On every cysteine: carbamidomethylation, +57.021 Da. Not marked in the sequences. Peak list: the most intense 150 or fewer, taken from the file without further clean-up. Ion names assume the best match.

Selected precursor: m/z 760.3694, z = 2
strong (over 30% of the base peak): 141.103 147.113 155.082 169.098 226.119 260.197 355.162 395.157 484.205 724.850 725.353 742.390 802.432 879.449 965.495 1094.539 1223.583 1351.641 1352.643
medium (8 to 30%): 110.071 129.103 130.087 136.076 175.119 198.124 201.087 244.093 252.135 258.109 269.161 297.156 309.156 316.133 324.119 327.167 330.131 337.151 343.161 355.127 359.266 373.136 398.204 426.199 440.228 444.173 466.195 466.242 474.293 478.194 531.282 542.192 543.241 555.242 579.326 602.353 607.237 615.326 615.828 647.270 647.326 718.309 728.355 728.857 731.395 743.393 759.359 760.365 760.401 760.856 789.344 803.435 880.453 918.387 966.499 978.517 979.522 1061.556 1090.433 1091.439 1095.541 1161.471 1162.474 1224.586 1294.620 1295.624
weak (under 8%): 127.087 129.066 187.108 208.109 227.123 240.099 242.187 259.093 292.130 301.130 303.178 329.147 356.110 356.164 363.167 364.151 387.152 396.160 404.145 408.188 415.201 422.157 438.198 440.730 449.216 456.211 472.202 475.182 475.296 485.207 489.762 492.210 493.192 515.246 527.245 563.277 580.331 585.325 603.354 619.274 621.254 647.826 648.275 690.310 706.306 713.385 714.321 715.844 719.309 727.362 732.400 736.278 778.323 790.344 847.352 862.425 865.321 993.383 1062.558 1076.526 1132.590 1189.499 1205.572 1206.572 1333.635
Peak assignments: 226.119 b3; 1351.641 y12; 141.103 a2; 147.113 y1; 355.162 PGAE internal; 965.495 y8; 802.432 y7; 724.850 y13^2+; 260.197 y2; 1094.539 y9; 1352.643 y12 isotope; 1223.583 y10; 155.082 PG internal; 169.098 b2; 725.353 y13^2+ isotope; 484.205 PGAEE internal; 269.161 a4; 731.395 y6; 129.103 y1-H2O; 602.353 y5; 297.156 b4; 474.293 y4; 359.266 y3; 130.087 y1-NH3; 718.309 b7; 444.173 AQ[Deamidated]QD internal; 966.499 y8 isotope; 426.199 b5; 244.093 QD internal; 1161.471 b11; 1095.541 y9 isotope; 1294.620 y11; 1224.586 y10 isotope; 647.270 PGAEEY internal; 760.365 p^2+; 258.109 Q[Deamidated]Q internal; 201.087 AE internal; 555.242 b6; 789.344 b8; 803.435 y7 isotope; 136.076 Y immonium; 373.136 Q[Deamidated]QD internal; 1162.474 b11 isotope; 343.161 QDV internal; 330.131 AEE internal; 398.204 a5; 1295.624 y11 isotope; 918.387 b9; 198.124 a3; 585.325 y5-NH3; 1205.572 y10-H2O; 732.400 y6 isotope; 259.093 EE internal; 690.310 a7; 493.192 AEEY internal; 364.151 EYA internal; 1076.526 y9-H2O; 329.147 AQ[Deamidated]Q internal; 127.087 PG-CO internal; 527.245 a6; 129.066 GA internal; 242.187 y2-H2O; 713.385 y6-H2O; 715.844 y13-H2O^2+; 603.354 y5 isotope; 422.157 EEY internal; 208.109 b3-H2O; 492.210 YAQ[Deamidated]Q internal; 719.309 b7 isotope; 387.152 GAEE internal; 485.207 PGAEE internal isotope; 404.145 EEY-H2O internal; 1333.635 y12-H2O; 475.296 y4 isotope; 227.123 b3 isotope; 408.188 b5-H2O; 356.164 PGAE internal isotope; 790.344 b8 isotope; 472.202 Q[Deamidated]QDV internal; 1206.572 y10-H2O isotope; 648.275 PGAEEY internal isotope
Best candidate: APGAEEYAQ[Deamidated]QDVLK (confident, 99%)
Modifications: deamidation on Q9
Chemical formula: C66H102N16O25
Mass error: +2.7 ppm
Backbone bonds with an ion: 13 of 13
Protein match: 2',3'-cyclic-nucleotide 3'-phosphodiesterase (CNP, P09543)
Observed mass: 1518.724 Da
Order not fixed by the main ion series: none

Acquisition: This sample is of Homo sapiens origin. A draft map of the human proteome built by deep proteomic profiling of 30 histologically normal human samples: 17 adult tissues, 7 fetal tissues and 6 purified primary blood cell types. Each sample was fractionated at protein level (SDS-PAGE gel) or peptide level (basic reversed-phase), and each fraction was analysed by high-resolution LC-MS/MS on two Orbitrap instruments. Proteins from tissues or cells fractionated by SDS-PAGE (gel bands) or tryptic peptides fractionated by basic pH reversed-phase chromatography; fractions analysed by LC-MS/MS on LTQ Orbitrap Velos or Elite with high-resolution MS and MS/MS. Sample conditions: clinical group: histologically normal; time: adult; material: spinal cord; extract: SDS-PAGE gel protein fractionation; method: gel fractionation, LTQ Orbitrap Elite; fraction: 14. Digestion protease: trypsin. Dissociation method: HCD.